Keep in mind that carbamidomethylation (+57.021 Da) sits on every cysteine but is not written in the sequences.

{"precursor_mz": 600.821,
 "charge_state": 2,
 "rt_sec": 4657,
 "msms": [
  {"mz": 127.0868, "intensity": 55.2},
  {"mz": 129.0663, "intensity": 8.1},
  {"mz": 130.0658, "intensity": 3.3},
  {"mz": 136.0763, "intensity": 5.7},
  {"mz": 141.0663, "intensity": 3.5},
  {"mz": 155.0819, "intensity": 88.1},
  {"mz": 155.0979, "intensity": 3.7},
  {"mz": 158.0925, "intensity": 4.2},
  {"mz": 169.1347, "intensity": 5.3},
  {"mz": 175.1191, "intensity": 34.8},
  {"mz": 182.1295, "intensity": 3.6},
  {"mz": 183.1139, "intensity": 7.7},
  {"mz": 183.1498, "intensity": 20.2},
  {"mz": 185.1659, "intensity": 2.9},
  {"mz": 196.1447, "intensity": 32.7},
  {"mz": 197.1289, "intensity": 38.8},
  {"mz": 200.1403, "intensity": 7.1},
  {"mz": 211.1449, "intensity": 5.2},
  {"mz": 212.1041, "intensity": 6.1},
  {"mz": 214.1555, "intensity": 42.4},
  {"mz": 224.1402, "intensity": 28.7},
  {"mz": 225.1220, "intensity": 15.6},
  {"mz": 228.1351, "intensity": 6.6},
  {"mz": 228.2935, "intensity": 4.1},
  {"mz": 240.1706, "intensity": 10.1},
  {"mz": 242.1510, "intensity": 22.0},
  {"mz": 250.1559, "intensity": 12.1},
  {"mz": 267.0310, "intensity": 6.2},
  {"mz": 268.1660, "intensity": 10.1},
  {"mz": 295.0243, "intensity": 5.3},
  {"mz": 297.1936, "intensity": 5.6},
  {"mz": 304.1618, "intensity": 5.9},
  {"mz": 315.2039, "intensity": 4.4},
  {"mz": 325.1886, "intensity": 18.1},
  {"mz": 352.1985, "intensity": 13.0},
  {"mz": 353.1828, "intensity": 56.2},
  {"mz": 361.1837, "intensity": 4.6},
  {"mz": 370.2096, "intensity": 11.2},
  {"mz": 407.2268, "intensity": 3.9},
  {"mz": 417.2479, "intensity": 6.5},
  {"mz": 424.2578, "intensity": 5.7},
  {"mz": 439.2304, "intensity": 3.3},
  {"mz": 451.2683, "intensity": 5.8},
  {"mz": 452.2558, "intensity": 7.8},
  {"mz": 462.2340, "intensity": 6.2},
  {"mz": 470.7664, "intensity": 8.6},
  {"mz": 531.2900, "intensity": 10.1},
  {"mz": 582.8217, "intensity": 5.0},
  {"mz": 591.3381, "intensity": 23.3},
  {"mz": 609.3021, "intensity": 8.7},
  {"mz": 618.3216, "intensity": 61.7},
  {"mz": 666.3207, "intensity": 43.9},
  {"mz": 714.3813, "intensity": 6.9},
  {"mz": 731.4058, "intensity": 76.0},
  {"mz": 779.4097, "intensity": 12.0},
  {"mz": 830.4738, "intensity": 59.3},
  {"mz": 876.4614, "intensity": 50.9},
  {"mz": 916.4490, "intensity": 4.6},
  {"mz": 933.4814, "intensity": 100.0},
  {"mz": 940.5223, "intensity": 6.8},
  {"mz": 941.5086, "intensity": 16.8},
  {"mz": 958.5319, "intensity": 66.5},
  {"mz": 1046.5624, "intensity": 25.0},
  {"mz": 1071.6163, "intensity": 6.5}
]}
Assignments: y9 933.4814, b2 155.0819, a2 127.0868, y8 876.4614, y6 666.3207, y1 175.1191, y10 1046.5624, b4 325.1886, b3-H2O 250.1559, y7 779.4097, a3 240.1706, b3 268.1660, y5 609.3021, y4 462.2340, y2 304.1618, a4 297.1936, y9-NH3 916.4490, y3 361.1837, y1-NH3 158.0925
Best hit: GPIGPIGFTGER
Confidence in the match: 0.99
PTMs: none | Formula: C54H85N15O16 | Calculated monoisotopic mass: 1199.6299 Da | Intensity explained: 40% | Cleavages seen: 10 of 11 | Protein match: Collagen IV NC1 domain-containing protein (692625, A0A8R2M9X2)

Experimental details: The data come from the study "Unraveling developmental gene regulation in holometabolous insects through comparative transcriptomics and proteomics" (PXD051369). The sample was taken from Bombyx mori. Conditions of this sample: material: whole animal; time: pupa, day 3 post-pupation; stage: pupa. Protease for the digest: trypsin. The fragmentation method was HCD, and the measurements were made on Orbitrap Exploris 480.